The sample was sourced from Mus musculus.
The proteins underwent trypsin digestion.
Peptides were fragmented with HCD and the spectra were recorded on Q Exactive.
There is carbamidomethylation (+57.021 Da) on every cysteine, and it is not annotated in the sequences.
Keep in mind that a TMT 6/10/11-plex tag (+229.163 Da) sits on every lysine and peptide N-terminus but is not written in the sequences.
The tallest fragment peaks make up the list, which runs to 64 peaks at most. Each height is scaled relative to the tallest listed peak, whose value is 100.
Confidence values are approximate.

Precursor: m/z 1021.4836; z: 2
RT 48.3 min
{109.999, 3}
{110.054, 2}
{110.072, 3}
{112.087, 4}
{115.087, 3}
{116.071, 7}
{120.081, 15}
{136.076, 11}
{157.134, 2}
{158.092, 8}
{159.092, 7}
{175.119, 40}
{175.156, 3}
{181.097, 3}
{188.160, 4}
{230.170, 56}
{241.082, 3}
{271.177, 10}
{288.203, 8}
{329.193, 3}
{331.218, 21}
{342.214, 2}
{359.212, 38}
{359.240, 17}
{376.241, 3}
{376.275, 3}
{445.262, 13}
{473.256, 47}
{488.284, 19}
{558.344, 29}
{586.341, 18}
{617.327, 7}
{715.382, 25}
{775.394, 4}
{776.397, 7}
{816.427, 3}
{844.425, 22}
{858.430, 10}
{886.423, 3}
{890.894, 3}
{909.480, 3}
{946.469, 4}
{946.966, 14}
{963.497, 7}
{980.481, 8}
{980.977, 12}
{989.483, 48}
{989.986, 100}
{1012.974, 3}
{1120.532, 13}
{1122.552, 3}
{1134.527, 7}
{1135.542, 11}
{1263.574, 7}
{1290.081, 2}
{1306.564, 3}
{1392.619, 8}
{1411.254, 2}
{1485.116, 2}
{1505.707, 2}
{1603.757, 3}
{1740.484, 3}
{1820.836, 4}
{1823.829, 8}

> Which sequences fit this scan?
ENIEEFEM[+15.9949]GTEEAIR (confidence 0.99)

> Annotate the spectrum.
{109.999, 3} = ?
{110.054, 2} = ?
{110.072, 3} = ?
{112.087, 4} = imm R-NH3
{115.087, 3} = ?
{116.071, 7} = ?
{120.081, 15} = imm F
{136.076, 11} = ?
{157.134, 2} = ?
{158.092, 8} = y1-NH3
{159.092, 7} = ?
{175.119, 40} = y1
{175.156, 3} = ?
{181.097, 3} = ?
{188.160, 4} = ?
{230.170, 56} = whole tag
{241.082, 3} = ?
{271.177, 10} = y2-NH3
{288.203, 8} = y2
{329.193, 3} = ?
{331.218, 21} = a1
{342.214, 2} = y3-NH3
{359.212, 38} = b1
{359.240, 17} = y3
{376.241, 3} = ?
{376.275, 3} = ?
{445.262, 13} = a2
{473.256, 47} = b2
{488.284, 19} = y4
{558.344, 29} = a3
{586.341, 18} = b3
{617.327, 7} = y5
{715.382, 25} = b4
{775.394, 4} = y7
{776.397, 7} = ?
{816.427, 3} = a5
{844.425, 22} = b5
{858.430, 10} = y8-CH4SO
{886.423, 3} = ?
{890.894, 3} = ?
{909.480, 3} = ?
{946.469, 4} = ?
{946.966, 14} = ?
{963.497, 7} = ?
{980.481, 8} = ?
{980.977, 12} = ?
{989.483, 48} = p-CH4SO^2+
{989.986, 100} = p-CH4SO^2+ 13C
{1012.974, 3} = p-NH3^2+
{1120.532, 13} = b7
{1122.552, 3} = ?
{1134.527, 7} = ?
{1135.542, 11} = ?
{1263.574, 7} = ?
{1290.081, 2} = ?
{1306.564, 3} = ?
{1392.619, 8} = ?
{1411.254, 2} = ?
{1485.116, 2} = ?
{1505.707, 2} = y13-CH4SO
{1603.757, 3} = ?
{1740.484, 3} = ?
{1820.836, 4} = ?
{1823.829, 8} = ?